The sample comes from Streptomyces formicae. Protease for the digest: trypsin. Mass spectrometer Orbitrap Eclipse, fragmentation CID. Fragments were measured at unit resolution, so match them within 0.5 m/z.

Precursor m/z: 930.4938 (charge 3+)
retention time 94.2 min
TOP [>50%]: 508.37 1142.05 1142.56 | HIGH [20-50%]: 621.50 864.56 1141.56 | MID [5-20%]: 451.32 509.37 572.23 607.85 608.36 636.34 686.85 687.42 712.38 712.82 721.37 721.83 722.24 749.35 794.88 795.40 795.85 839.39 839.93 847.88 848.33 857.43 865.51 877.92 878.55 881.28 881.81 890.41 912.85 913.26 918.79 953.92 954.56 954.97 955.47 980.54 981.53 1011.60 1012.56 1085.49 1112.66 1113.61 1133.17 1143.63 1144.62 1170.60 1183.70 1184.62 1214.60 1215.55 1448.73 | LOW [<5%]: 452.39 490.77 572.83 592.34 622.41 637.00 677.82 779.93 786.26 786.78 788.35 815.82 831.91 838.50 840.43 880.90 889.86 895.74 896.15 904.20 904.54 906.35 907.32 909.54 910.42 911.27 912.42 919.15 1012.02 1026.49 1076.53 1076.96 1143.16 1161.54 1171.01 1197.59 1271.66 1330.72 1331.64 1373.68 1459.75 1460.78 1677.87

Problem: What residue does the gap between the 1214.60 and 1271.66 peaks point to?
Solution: The separation is 57.06, consistent with glycine (G) at residue mass 57.02.

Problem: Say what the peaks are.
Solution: 451.32: y1 +K[TMTpro], 508.37: y2 +G, 621.50: y3 +L, 864.56: y5 +DQ, 1011.60: y6 +F, 1112.66: y7 +T, 1183.70: y8 +A, 592.34: y8^2, 1330.72: y9 +F, 838.50: b5, 909.54: b6 +A, 980.54: b7 +A, 1214.60: b9 +YA, 1271.66: b10 +G, 636.34: b10^2, 686.85: b11^2 +T, 1459.75: b12 +S, 1677.87: b14 +FA, 839.39: b14^2, 890.41: b15^2 +T, 1142.05: b19^2, 721.37: b12-H2O^2, 794.88: b13-H2O^2, 954.56: b16-H2O^2, 1142.56: y19-H2O^2 or y19-NH3^2, 452.39: y1 13C, 509.37: y2 13C, 622.41: y3 13C, 865.51: y5 13C, 981.53: b7 13C, 1113.61: y7 13C, 1215.55: b9 13C, 1460.78: b12 13C

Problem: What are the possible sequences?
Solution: {"[TMTpro]-ALGYEAAYAGTSFATFDQLGK[TMTpro]": "99%"}

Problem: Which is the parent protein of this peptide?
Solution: TldD family protein, Actinobacterial subgroup (KY5_1721, A0A291Q4W2), residues 281 to 301; it is shared, with other genes numbering 1.

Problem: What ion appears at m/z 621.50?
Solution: That's y3 at m/z 621.50, in other words the last 3 residues (LGK), charge 1+.

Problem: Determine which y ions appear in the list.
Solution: y1, y2, y3, y5, y6, y7, y8 and y9.